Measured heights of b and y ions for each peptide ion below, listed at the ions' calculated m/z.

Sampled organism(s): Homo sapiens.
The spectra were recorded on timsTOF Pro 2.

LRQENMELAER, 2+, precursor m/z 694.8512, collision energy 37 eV
488.2827 (3908) y4;
527.2936 (818) b4;
641.3365 (5273) b5;
772.3770 (3818) b6;
862.4088 (5273) y7;
901.4196 (9999) b7;
991.4513 (5092) y8;
1014.5037 (3364) b8;
1085.5408 (6635) b9;
1119.5099 (3000) y9;
1214.5834 (818) b10

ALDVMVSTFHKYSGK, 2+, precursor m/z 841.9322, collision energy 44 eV
300.1554 (6064) b3;
399.2238 (6703) b4;
454.2296 (1170) y4;
530.2643 (7446) b5;
582.3246 (6274) y5;
1054.5316 (9999) y9;
1153.6000 (6171) y10;
1229.6348 (3935) b11;
1284.6405 (7236) y11;
1498.7358 (5317) y13

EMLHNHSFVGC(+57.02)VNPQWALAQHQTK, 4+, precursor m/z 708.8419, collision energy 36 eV
498.7214 (7162) b8^2+;
513.2780 (3308) y4;
576.7664 (9999) b10^2+;
625.2762 (5117) b5;
641.3365 (3464) y5;
654.3464 (5117) y11^2+;
706.3159 (6694) b12^2+;
711.3679 (7402) y12^2+;
712.3737 (5825) y6;
762.3351 (3701) b6;
763.3374 (3857) b13^2+;
825.4577 (6142) y7;
849.3672 (1969) b7;
869.4281 (6616) y15^2+;
896.4949 (6220) y8;
1082.5741 (3938) y9;
1096.5118 (5195) b19^2+;
1152.5255 (6850) b10;
1307.6855 (5195) y11

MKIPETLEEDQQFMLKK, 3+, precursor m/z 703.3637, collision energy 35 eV
260.1427 (7748) b2;
373.2268 (9999) b3;
388.2918 (2387) y3;
519.3323 (1937) y4;
583.7974 (8422) y9^2+;
648.3187 (4729) y10^2+;
666.4008 (3108) y5;
700.3698 (3017) b6;
721.8452 (5766) b12^2+;
755.3845 (3332) y12^2+;
794.4593 (3017) y6;
813.4539 (3513) b7;
819.9058 (9369) y13^2+;
868.4322 (5722) y14^2+;
922.5179 (7612) y7;
924.9742 (3964) y15^2+;
989.0217 (2252) y16^2+;
1037.5448 (3064) y8;
1166.5874 (4594) y9;
1295.6300 (2746) y10

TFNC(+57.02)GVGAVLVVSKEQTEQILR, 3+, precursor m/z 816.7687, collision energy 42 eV
363.1663 (5815) b3;
523.1970 (3896) b4;
529.3456 (3371) y4;
580.2184 (4301) b5;
616.3357 (5756) y10^2+;
658.3882 (2732) y5;
665.8699 (9359) y11^2+;
679.2868 (3022) b6;
715.4041 (2558) y12^2+;
759.4359 (2035) y6;
771.9461 (6801) y13^2+;
821.4803 (5580) y14^2+;
845.4351 (2907) b16^2+;
885.5096 (9999) y16^2+;
887.4945 (2732) y7;
906.4138 (2325) b9;
935.0438 (3371) y17^2+;
963.5546 (5932) y18^2+;
1016.5371 (5175) y8;
1043.5699 (5000) y19^2+;
1100.5913 (4533) y20^2+;
1217.6348 (2673) b12;
1231.6641 (2617) y10;
1330.7325 (3022) y11;
1429.8009 (3430) y12

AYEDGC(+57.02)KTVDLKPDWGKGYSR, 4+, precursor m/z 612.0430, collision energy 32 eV
235.1077 (8983) b2;
427.2194 (9662) y7^2+;
463.1896 (3444) b8^2+;
479.1772 (5947) b4;
482.2358 (9794) y4;
484.7329 (4460) y8^2+;
512.7239 (6147) b9^2+;
533.2593 (8241) y9^2+;
597.3067 (9999) y10^2+;
610.3307 (1418) y5;
653.8488 (7836) y11^2+;
667.3522 (9325) y6;
690.8268 (5810) b12^2+;
711.3622 (4257) y12^2+;
739.3532 (5610) b13^2+;
796.8667 (4865) b14^2+;
811.4203 (5336) y14^2+;
853.4315 (5610) y7;
875.4678 (5810) y15^2+;
925.3720 (3986) b8;
968.4584 (4865) y8;
1024.4404 (2905) b9;
1041.5073 (7431) y18^2+;
1065.5112 (6215) y9;
1193.6062 (5405) y10;
1380.6464 (3379) b12

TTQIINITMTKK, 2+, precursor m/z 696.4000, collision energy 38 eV
275.2078 (7572) y2;
331.1612 (9125) b3;
376.2554 (5434) y3;
444.2453 (4660) b4;
507.2959 (5727) y4;
557.3293 (6406) b5;
608.3436 (4563) y5;
721.4277 (9999) y6;
835.4706 (4077) y7;
948.5547 (5146) y8;
1061.6387 (3884) y9;
1189.6973 (5629) y10

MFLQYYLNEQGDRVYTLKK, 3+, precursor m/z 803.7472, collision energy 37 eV
275.2078 (2180) y2;
279.1162 (4929) b2;
392.2002 (5546) b3;
520.2588 (2417) b4;
652.4028 (1232) y5;
668.8646 (3176) y11^2+;
683.3221 (2986) b5;
725.8860 (4597) y12^2+;
782.4281 (5214) y13^2+;
846.3855 (427) b6;
863.9598 (3982) y14^2+;
879.4194 (4314) b14^2+;
907.5724 (2417) y7;
945.4915 (5449) y15^2+;
1009.5208 (5405) y16^2+;
1066.0627 (9999) y17^2+;
1132.0645 (2939) b18^2+;
1139.5969 (3601) y18^2+

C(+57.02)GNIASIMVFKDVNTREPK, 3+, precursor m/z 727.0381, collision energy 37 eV
218.0594 (4948) b2;
332.1023 (9999) b3;
373.2082 (1817) y3;
445.1864 (2995) b4;
479.7513 (2727) y8^2+;
516.2235 (1953) b5;
543.7988 (2861) y9^2+;
617.3329 (2256) y10^2+;
630.3569 (1852) y5;
666.8671 (3535) y11^2+;
716.3396 (1145) b7;
732.3874 (2929) y12^2+;
744.3999 (3972) y6;
788.9294 (2323) y13^2+;
832.4454 (6293) y14^2+;
843.4683 (3132) y7;
847.3801 (2661) b8;
867.9640 (8583) y15^2+;
924.5060 (7104) y16^2+;
946.4485 (2121) b9;
958.4952 (2154) y8;
968.4744 (2154) b17^2+;
981.5275 (7138) y17^2+;
1010.0382 (2020) y18^2+;
1086.5902 (1515) y9;
1233.6586 (1346) y10;
1332.7271 (774) y11;
1463.7675 (4411) y12;
1663.8835 (943) y14

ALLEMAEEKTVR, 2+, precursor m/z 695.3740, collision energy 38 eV
298.2125 (6962) b3;
375.2350 (3332) y3;
427.2551 (5927) b4;
503.3300 (4074) y4;
558.2956 (5849) b5;
629.3327 (5039) b6;
632.3726 (5331) y5;
758.3753 (2815) b7;
761.4152 (6220) y6;
832.4523 (6147) y7;
963.4928 (7924) y8;
1092.5354 (9999) y9;
1116.5605 (6742) b10;
1205.6195 (7109) y10;
1215.6289 (1852) b11

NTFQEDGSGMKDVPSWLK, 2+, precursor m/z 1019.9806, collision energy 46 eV
260.1969 (9999) y2;
446.2762 (3466) y3;
491.2249 (5082) b4;
620.2675 (7416) b5;
630.3610 (6371) y5;
729.4294 (3791) y6;
735.2944 (3952) b6;
792.3159 (1936) b7;
844.4564 (2097) y7;
879.3479 (2661) b8;
972.5513 (4597) y8;
1067.4099 (3952) b10;
1304.6667 (6450) y12;
1310.5317 (3547) b12;
1409.6002 (3225) b13;
1419.6937 (2822) y13;
1548.7363 (2016) y14